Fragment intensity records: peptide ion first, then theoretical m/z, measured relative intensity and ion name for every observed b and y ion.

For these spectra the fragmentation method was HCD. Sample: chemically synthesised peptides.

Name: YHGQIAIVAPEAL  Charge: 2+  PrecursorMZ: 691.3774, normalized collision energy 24
132.102 3 y_1+
203.139 11 y_2+
301.130 2 b_2+
332.182 2 y_3+
335.669 1 b_6++
358.151 1 b_3+
392.211 2 b_7++
429.234 100 y_4+
441.745 8 b_8++
477.264 10 b_9++
486.210 2 b_4+
500.271 36 y_5+
525.790 3 b_10++
590.311 10 b_11++
599.294 6 b_5+
625.830 7 b_12++
670.331 11 b_6+
712.424 2 y_7+
783.415 21 b_7+
882.483 40 b_8+
953.520 85 b_9+
1050.573 1 b_10+
1179.616 7 b_11+
1250.653 2 b_12+

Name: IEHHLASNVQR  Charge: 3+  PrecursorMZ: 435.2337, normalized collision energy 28
175.119 25 y_1+
243.134 23 b_2+
303.178 23 y_2+
315.672 34 b_5++
351.190 26 b_6++
380.193 34 b_3+
462.754 62 y_8++
517.252 30 b_4+
531.284 71 y_9++
595.805 51 y_10++
603.321 100 y_5+
674.358 56 y_6+

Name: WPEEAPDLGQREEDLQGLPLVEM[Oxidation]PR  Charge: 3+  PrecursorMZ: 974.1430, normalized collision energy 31
175.119 5 y_1+
272.172 8 y_2+
284.139 17 b_2+
413.182 25 b_3+
419.207 11 y_3+
429.231 22 y_7++
485.773 4 y_8++
542.225 15 b_4+
548.250 7 y_4+
613.262 18 b_5+
647.318 17 y_5+
760.402 8 y_6+
825.341 5 b_7+
826.863 9 b_14++
857.455 100 y_7+
883.405 7 b_15++
899.462 3 y_15++
975.945 4 b_17++
992.002 11 y_17++
1027.560 17 y_9+
1032.487 6 b_18++
1048.544 36 y_18++
1106.057 4 y_19++
1137.556 3 b_20++
1154.584 81 y_20++
1190.102 31 y_21++
1254.624 18 y_22++
1268.703 18 y_11+
1319.145 19 y_23++
1367.671 32 y_24++
1383.730 5 y_12+

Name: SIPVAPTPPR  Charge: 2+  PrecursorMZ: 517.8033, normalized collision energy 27
175.119 1 y_1+
201.123 6 b_2+
272.172 3 y_2+
284.166 2 y_5++
298.176 1 b_3+
319.685 5 y_6++
369.219 2 y_7++
369.224 2 y_3+
397.245 1 b_4+
417.745 100 y_8++
468.282 1 b_5+
470.272 1 y_4+
474.287 1 y_9++
567.325 36 y_5+
638.362 29 y_6+
737.430 5 y_7+
834.483 19 y_8+

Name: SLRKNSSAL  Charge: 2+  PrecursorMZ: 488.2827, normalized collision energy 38
132.102 100 y_1+
201.123 30 b_2+
203.139 38 y_2+
343.701 15 b_6++
357.224 25 b_3+
485.319 19 b_4+
599.362 17 b_5+
686.394 31 b_6+
773.426 17 b_7+

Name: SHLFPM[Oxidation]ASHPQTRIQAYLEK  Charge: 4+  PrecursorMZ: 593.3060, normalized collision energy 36
147.113 28 y_1+
225.098 100 b_2+
276.155 10 y_2+
291.655 2 b_5++
338.182 44 b_3+
365.173 1 b_6++
389.239 6 y_3+
485.251 13 b_4+
552.303 3 y_4+
561.319 2 y_9++
582.303 2 b_5+
583.295 2 b_15+++
596.974 2 y_15+++
606.974 2 b_16+++
623.340 5 y_5+
629.324 15 y_16+++
661.328 1 b_17+++
673.875 34 y_11++
678.347 4 y_17+++
729.339 2 b_6+
742.404 6 y_12++
751.398 2 y_6+
785.920 6 y_13++
821.439 12 y_14++
894.957 4 y_15++
943.483 6 y_16++
1024.467 2 b_9+
1346.743 7 y_11+

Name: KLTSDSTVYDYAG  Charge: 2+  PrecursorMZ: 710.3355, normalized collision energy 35
147.076 37 y_2+
242.186 9 b_2+
310.140 10 y_3+
343.234 8 b_3+
545.293 17 b_5+
632.325 9 b_6+
733.373 44 b_7+
832.441 71 b_8+
995.504 14 b_9+
1110.531 100 b_10+

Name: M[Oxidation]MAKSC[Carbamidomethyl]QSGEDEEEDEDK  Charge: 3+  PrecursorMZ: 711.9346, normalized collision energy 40
147.113 53 y_1+
262.140 74 y_2+
279.083 66 b_2+
350.120 48 b_3+
391.182 43 y_3+
506.209 100 y_4+
635.252 72 y_5+
725.278 20 b_6+
764.294 55 y_6+
893.337 42 y_7+
1008.364 63 y_8+
1194.428 39 y_10+
1281.460 31 y_11+

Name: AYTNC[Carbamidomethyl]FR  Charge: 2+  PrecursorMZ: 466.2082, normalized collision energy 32
175.119 11 y_1+
235.108 11 b_2+
322.187 7 y_2+
482.218 15 y_3+
596.261 34 y_4+
697.309 100 y_5+
860.372 5 y_6+

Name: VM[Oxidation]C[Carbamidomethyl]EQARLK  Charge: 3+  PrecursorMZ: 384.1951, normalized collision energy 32
147.113 46 y_1+
244.171 4 y_4++
247.111 17 b_2+
260.197 16 y_2+
308.200 5 y_5++
372.722 8 y_6++
407.142 4 b_3+
416.298 25 y_3+
452.737 45 y_7++
487.335 70 y_4+
526.255 20 y_8++
615.394 100 y_5+
744.436 78 y_6+
904.467 24 y_7+

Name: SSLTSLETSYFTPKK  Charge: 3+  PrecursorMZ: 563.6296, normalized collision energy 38
147.113 27 y_1+
175.071 31 b_2+
275.208 18 y_2+
288.155 4 b_3+
372.261 100 y_3+
389.203 6 b_4+
392.224 2 y_6++
473.308 34 y_4+
486.263 3 y_8++
550.785 2 y_9++
589.319 3 b_6+
620.377 27 y_5+
650.843 3 y_11++
701.367 3 y_12++
718.362 2 b_7+
783.440 23 y_6+
870.472 32 y_7+
971.520 41 y_8+
1100.562 28 y_9+
1213.646 9 y_10+
1300.678 7 y_11+

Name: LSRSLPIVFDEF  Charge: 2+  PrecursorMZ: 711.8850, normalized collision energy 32
166.086 22 y_1+
201.123 1 b_2+
295.129 7 y_2+
327.700 16 b_6++
357.224 4 b_3+
384.242 6 b_7++
410.156 5 y_3+
433.777 11 b_8++
444.257 6 b_4+
507.311 2 b_9++
557.224 5 y_4+
557.341 27 b_5+
564.824 2 b_10++
654.393 6 b_6+
656.293 2 y_5+
767.477 91 b_7+
866.546 100 b_8+
1013.614 27 b_9+
1128.641 40 b_10+
1222.647 1 y_10+
1257.684 10 b_11+
1309.679 1 y_11+

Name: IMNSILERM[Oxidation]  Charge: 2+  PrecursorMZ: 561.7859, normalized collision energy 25
166.053 8 y_1+
245.132 46 b_2+
322.154 11 y_2+
339.186 1 y_5++
359.175 16 b_3+
382.702 1 y_6++
439.724 10 y_7++
446.207 15 b_4+
451.197 24 y_3+
479.263 1 b_8++
505.244 15 y_8++
559.291 9 b_5+
564.281 80 y_4+
672.375 2 b_6+
677.365 24 y_5+
764.397 30 y_6+
801.417 1 b_7+
878.440 100 y_7+
957.519 5 b_8+
1009.481 17 y_8+